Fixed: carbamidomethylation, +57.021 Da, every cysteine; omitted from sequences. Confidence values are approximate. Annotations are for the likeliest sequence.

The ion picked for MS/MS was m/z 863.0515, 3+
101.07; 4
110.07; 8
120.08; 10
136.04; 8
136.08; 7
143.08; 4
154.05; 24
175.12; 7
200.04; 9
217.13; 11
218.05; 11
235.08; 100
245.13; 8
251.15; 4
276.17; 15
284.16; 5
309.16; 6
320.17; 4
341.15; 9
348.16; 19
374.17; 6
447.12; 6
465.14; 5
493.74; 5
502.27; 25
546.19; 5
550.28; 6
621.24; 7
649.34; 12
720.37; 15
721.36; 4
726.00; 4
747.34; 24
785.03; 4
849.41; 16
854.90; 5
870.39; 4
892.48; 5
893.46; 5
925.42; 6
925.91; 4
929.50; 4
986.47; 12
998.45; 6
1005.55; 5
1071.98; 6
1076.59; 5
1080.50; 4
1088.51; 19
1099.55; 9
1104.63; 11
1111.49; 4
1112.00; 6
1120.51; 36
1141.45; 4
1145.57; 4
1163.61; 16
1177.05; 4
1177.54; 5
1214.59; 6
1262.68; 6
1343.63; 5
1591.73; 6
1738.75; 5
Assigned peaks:
y1 +R	175.12
y2 +T	276.17
y4 +PE	502.27
y5 +F	649.34
y6 +A	720.37
y7 +E	849.41
y8 +H	986.47
y8(2+)	493.74
y9 +L	1099.55
y9(2+)	550.28
y10 +D	1214.59
y11 +E	1343.63
y13 +TF	1591.73
y16(2+) +EQM(ox)	998.45
y17(2+) +F	1071.98
y18(2+) +P	1120.51
y18(3+)	747.34
y19(2+) +I	1177.05
y19(3+)	785.03
b2 +SM(ox)	235.08
b3 +I	348.16
b14	1738.75
y15-17(2+)	925.42
y18-64(2+)	1088.51
y18-18(2+)	1111.49
y18-17(2+)	1112.00
b3-64	284.16
a3	320.17
internal PF-28	217.13
internal PF	245.13
internal LH	251.15
internal PFE	374.17
imm(Q)	101.07
imm(H)	110.07
imm(F)	120.08
Proposed peptides:
  SM(ox)IPFEQM(ox)TFEDLHEAFPETR 99%
Mods: oxidation on M2 and oxidation on M8
Theoretical neutral mass: 2586.1407 Da
Mass error: -3.1 ppm
Matched intensity: 69%
Organism: Gallus gallus
Neutral mass: 2586.133 Da

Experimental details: Experimental condition: organism: Gallus gallus; fraction: high-pH fraction 7. For digestion, trypsin was used. The mass spectrometer used was Q Exactive, with HCD as the fragmentation method.